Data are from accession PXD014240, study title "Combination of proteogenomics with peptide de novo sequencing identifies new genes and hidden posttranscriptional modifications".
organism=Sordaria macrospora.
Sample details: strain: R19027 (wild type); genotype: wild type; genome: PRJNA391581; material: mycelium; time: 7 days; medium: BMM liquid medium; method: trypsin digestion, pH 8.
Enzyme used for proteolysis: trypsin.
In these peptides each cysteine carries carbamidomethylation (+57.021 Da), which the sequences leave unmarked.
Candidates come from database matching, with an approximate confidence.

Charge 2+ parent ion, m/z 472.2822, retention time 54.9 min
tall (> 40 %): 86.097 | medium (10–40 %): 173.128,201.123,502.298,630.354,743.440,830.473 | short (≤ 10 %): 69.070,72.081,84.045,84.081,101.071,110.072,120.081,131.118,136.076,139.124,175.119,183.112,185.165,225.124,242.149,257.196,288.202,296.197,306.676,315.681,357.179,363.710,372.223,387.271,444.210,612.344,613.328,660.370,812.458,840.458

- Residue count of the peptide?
  8 residues long.

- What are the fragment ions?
  y1 +R: 175.119
y2 +I: 288.202
y3 +V: 387.271
y4 +D: 502.298
y5 +Q: 630.354
y5^2+: 315.681
y6 +L: 743.440
y6^2+: 372.223
y7 +S: 830.473
b2 +IS: 201.123
y5-18: 612.344
y5-17: 613.328
y5-18^2+: 306.676
y6-17^2+: 363.710
y7-18: 812.458
b2-18: 183.112
b3-18: 296.197
a2: 173.128
internal LQ: 242.149
internal SLQD: 444.210
immonium V: 72.081
immonium Q-17: 84.045
immonium L/I: 86.097
immonium Q: 101.071

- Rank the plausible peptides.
  1) ISLQDVIR (confidence 99%)

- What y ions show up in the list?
  y1, y2, y3, y4, y5, y6 and y7.

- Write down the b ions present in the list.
  b2.

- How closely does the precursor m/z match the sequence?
  The theoretical value, m/z 472.2822, yields a relative error of 0.0 ppm.